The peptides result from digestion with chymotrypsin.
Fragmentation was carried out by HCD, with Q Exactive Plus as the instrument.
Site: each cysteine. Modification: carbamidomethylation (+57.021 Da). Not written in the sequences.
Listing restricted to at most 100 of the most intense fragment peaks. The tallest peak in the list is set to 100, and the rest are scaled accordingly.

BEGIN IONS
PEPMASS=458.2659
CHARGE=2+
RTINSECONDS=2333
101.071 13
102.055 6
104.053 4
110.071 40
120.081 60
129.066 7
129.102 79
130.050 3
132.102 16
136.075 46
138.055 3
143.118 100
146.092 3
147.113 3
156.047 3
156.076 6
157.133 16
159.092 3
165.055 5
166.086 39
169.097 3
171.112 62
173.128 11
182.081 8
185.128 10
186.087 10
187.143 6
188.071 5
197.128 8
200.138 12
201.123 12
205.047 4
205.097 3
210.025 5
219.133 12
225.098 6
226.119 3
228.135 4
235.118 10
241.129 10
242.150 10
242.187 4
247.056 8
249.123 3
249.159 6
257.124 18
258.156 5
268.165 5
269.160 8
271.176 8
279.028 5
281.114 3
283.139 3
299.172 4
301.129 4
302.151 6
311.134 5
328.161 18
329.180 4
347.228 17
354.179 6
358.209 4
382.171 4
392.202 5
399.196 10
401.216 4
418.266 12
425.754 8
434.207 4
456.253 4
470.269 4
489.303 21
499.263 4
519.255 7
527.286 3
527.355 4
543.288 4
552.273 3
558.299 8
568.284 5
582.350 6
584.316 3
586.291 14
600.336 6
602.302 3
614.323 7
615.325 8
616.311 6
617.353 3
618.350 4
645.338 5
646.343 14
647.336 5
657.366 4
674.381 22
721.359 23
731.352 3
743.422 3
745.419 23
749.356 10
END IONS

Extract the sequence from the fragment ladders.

The uncharged mass of the precursor at m/z 458.2659 (2+) is 914.517 Da.

y series from the C-terminal end, starting value H2O + H+ (19.018):
y1 132.102: +113.084 = L/I
y2 219.133: +87.031 = S
y3 347.228: +128.095 = K
y4 418.266: +71.038 = A
y5 489.303: +71.037 = A
y7 674.381: +185.078 = a gap that could be A + N, or G + Q
y8 745.419: +71.038 = A
Gap from the last y ion to MH+: 170.11 = a gap that could be A + V, or G + L/I

b ladder as read from the N-terminus, with a proton (1.007) as the base:
b2 171.112: +170.105 = a gap that could be A + V, or G + L/I
b3 242.150: +71.038 = A
b4 299.172: +57.022 = G

The complement of y 489.303 lies 128.06 from b 299.172: Q

So far the sequence reads {170.105}AGQAAKSL, with masses in place of the unread parts. L is written for L/I.

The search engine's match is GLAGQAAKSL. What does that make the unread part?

The gap of 170.105 is GL, calculated 170.106.
Whole peptide: calculated 914.519 Da, measured 914.517.

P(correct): 99%
Marked peaks: 101.071 -> imm(Q) | 132.102 -> y1 | 143.118 -> a2 | 171.112 -> b2 | 201.123 -> y2-H2O | 219.133 -> y2 | 242.150 -> b3 | 257.124 -> internal AGQ | 271.176 -> a4 | 299.172 -> b4 | 328.161 -> internal AGQA | 329.180 -> y7-NH3++ | 347.228 -> y3 | 358.209 -> internal AAKS | 418.266 -> y4 | 489.303 -> y5 | 552.273 -> b7-NH3 | 600.336 -> y6-NH3 | 674.381 -> y7 | 745.419 -> y8